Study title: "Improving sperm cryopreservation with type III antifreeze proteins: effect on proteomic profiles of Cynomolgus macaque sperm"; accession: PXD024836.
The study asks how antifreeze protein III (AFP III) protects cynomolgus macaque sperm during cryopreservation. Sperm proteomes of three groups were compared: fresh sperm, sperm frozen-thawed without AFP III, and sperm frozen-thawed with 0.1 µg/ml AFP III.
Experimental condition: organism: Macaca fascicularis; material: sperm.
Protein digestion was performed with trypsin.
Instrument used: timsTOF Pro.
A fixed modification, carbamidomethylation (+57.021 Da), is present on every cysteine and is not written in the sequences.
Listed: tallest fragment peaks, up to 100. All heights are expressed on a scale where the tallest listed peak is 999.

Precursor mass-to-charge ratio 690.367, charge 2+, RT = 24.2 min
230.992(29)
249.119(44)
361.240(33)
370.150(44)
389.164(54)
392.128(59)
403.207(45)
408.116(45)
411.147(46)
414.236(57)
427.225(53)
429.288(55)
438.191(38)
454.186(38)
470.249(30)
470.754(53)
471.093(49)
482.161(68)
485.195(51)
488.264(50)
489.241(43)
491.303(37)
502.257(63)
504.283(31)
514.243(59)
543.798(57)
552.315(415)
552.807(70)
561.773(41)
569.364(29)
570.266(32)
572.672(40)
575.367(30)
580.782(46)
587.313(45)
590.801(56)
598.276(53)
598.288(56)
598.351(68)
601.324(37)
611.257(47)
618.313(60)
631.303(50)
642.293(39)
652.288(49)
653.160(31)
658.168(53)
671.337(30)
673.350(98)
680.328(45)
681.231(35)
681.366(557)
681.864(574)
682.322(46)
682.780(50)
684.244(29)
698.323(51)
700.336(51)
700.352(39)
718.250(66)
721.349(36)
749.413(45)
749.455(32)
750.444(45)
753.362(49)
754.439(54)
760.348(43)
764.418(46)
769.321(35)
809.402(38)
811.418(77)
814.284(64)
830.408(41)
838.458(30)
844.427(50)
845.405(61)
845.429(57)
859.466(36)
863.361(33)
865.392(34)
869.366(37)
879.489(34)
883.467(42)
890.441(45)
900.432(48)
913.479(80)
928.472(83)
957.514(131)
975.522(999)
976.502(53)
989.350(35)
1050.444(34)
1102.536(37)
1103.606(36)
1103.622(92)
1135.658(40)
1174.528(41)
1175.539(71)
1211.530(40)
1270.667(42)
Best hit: EFKPESSLTTLK - secure
PTMs: none | Calculated mass: 1378.7344 Da | Bond coverage: 6 of 11
Peak assignments: 249.12: a2; 361.24: y3; 488.26: y9(2+); 502.26: b4; 514.24: int(PESSL); 543.80: y10-NH3(2+); 552.32: y10(2+); 575.37: y5; 631.30: b5; 681.37: parent-H2O(2+); 681.86: parent-NH3(2+); 900.43: b8-H2O; 957.51: y9-H2O; 975.52: y9; 1102.54: b10-H2O; 1103.62: y10